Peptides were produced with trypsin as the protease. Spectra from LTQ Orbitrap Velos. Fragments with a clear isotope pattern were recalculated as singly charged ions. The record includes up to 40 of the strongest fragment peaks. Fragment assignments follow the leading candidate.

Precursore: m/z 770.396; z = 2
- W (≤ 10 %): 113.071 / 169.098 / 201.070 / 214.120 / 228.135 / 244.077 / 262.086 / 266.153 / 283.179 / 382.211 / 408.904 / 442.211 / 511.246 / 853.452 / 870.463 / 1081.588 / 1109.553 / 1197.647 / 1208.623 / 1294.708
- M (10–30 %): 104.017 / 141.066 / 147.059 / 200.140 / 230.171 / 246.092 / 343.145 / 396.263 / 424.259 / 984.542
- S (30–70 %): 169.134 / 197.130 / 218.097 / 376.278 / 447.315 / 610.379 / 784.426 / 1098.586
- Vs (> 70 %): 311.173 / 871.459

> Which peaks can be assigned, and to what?
y1 +K[TMT6plex] at 376.28, y2 +A at 447.32, y3 +Y at 610.38, y4 +C[Propionamide] at 784.43, y5 +S at 871.46, y6 +I at 984.54, y7 +N at 1098.59, y8 +V at 1197.65, y9 +P at 1294.71, b2 +C[Propionamide]A at 246.09, b3 +P at 343.15, b4 +V at 442.21, y5-H2O at 853.45, a1 at 147.06, a2 at 218.10, AP internal at 169.10, PV-CO internal at 169.13, PV internal at 197.13, NI-CO internal at 200.14, VN internal at 214.12, NI internal at 228.14, SC[Propionamide]-H2O internal at 244.08, SC[Propionamide] internal at 262.09, PVN internal at 311.17, APVN internal at 382.21, PVNI internal at 424.26, intact tag at 230.17

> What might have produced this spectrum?
C[Propionamide]APVNISC[Propionamide]YAK[TMT6plex] - 0.99

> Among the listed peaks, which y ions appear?
y1, y2, y3, y4, y5, y6, y7, y8 and y9.

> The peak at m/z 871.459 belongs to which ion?
The signal at m/z 871.459 is annotated y5: the last 5 residues (SCYAK), charge 1+.

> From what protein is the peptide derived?
Choline transporter-like protein 1 (Slc44a1, Q6X893), residues 175 to 185.